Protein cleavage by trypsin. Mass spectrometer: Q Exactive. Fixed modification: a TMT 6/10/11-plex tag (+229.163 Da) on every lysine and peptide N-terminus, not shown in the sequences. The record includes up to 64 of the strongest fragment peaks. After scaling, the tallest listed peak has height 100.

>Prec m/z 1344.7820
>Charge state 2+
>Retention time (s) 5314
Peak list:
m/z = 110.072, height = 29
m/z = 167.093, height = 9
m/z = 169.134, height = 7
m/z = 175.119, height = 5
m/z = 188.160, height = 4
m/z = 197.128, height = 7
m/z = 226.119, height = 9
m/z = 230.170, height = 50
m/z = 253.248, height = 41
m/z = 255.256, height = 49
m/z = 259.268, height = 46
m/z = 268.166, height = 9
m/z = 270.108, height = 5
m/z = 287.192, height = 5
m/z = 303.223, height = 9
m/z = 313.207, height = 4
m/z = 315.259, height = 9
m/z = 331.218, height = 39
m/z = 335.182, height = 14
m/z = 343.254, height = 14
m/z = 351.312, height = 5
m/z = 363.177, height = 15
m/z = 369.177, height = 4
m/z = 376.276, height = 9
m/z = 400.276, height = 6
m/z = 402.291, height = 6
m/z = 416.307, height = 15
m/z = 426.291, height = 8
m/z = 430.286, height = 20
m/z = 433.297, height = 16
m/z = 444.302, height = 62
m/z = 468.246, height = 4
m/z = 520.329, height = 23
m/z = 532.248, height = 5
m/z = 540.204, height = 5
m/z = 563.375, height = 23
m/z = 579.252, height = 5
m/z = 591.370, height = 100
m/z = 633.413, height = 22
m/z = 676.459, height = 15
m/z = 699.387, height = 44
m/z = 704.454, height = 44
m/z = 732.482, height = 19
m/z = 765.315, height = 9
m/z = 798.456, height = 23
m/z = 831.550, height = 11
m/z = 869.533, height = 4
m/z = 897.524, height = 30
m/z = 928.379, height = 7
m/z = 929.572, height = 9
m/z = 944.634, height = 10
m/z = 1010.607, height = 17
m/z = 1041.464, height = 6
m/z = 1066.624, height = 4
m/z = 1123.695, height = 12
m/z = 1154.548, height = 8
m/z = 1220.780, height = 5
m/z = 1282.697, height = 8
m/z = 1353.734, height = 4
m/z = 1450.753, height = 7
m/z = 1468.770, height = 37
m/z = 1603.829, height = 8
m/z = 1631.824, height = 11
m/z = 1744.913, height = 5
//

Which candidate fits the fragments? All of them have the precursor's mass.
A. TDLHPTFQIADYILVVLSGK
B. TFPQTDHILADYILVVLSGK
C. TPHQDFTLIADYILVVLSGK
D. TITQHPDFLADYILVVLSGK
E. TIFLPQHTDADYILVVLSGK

TIFLPQHTDADYILVVLSGK, labeled E. A count of matched b and y ions gives 14 for A, 14 for B, 14 for C, 15 for D and 19 for E.

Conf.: 0.99
Ion assignments: 110.072 [immonium H]; 226.119 [int(PQ)]; 230.170 [whole tag]; 303.223 [a1]; 331.218 [b1]; 363.177 [int(PQH)]; 376.276 [y1]; 416.307 [a2]; 426.291 [b2-H2O]; 433.297 [y2]; 444.302 [b2]; 520.329 [y3]; 563.375 [a3]; 579.252 [int(PQHTD)]; 591.370 [b3]; 633.413 [y4]; 676.459 [a4]; 704.454 [b4]; 732.482 [y5]; 831.550 [y6]; 929.572 [b6]; 944.634 [y7]; 1066.624 [b7]; 1220.780 [y9]; 1282.697 [b9]; 1353.734 [b10]; 1450.753 [b11-H2O]; 1468.770 [b11]; 1603.829 [a12]; 1631.824 [b12]; 1744.913 [b13]